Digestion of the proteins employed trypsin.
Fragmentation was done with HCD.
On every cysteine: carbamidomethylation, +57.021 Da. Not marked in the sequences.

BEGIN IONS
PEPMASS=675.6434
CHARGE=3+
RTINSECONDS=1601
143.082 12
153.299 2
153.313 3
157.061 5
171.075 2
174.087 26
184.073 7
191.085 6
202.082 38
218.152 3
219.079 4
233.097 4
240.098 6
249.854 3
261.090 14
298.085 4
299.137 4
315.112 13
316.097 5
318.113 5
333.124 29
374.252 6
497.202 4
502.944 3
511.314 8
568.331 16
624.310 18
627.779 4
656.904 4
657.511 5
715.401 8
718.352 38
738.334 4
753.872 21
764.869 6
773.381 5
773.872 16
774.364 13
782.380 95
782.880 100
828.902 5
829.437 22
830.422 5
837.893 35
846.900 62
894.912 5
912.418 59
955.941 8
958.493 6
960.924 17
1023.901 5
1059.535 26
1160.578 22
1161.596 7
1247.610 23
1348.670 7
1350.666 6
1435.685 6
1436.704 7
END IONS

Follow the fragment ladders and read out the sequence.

The precursor sits at m/z 675.6434 with charge 3+, so the neutral mass is 2023.908 Da.

The y ions, taken from the C-terminus, build up from water plus a proton (19.018):
y2 218.152: +199.134 = a gap that may be A + K (this step gives no order)
y3 374.252: +156.100 = R
y4 511.314: +137.062 = H
y5 568.331: +57.017 = G
y6 715.401: +147.070 = F
y7 829.437: +114.036 = N
y8 958.493: +129.056 = E
y9 1059.535: +101.042 = T
y10 1160.578: +101.043 = T
y11 1247.610: +87.032 = S
y12 1348.670: +101.060 = T
y13 1435.685: +87.015 = S
Step from the last y ion to MH+: 589.23 = unidentified residues

b ions, from the N-terminus, starting at a proton (1.007):
b2 202.082: +201.075 = a gap that may be N + S (this step gives no order)
b3 333.124: +131.042 = M

Across the two ladders, b 333.124 to the complement of y 1435.685: 257.11 = a gap that may be A + W, or E + Q (this step gives no order)

That gives <gap 201.075>M<gap 257.11>STSTTENFGHR<gap 199.134>; these steps do not settle the rest.

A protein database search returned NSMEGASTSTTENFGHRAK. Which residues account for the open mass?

Gap 201.075 -> NS (201.075)
Gap 257.11 -> EGA (257.101)
Gap 199.134 -> AK (199.132)
Total: 2023.902 Da calculated, 2023.908 Da from the precursor.

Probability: 99%
Marked peaks: 218.152 (y(2) +AK), 374.252 (y(3) +R), 511.314 (y(4) +H), 568.331 (y(5) +G), 715.401 (y(6) +F), 829.437 (y(7) +N), 958.493 (y(8) +E), 1059.535 (y(9) +T), 1160.578 (y(10) +T), 1247.610 (y(11) +S), 624.310 (y(11)²⁺), 1348.670 (y(12) +T), 1435.685 (y(13) +S), 718.352 (y(13)²⁺), 753.872 (y(14)²⁺ +A), 782.380 (y(15)²⁺ +G), 846.900 (y(16)²⁺ +E), 912.418 (y(17)²⁺ +M), 955.941 (y(18)²⁺ +S), 202.082 (b(2) +NS), 333.124 (b(3) +M), 773.381 (y(15)-H2O²⁺), 773.872 (y(15)-NH3²⁺), 837.893 (y(16)-H2O²⁺), 184.073 (b(2)-H2O), 315.112 (b(3)-H2O), 316.097 (b(3)-NH3), 174.087 (a(2)), 191.085 (int. SM-CO), 219.079 (int. SM), 233.097 (int. ME-CO), 261.090 (int. ME), 318.113 (int. MEG), 782.880 (y(15)²⁺ iso1)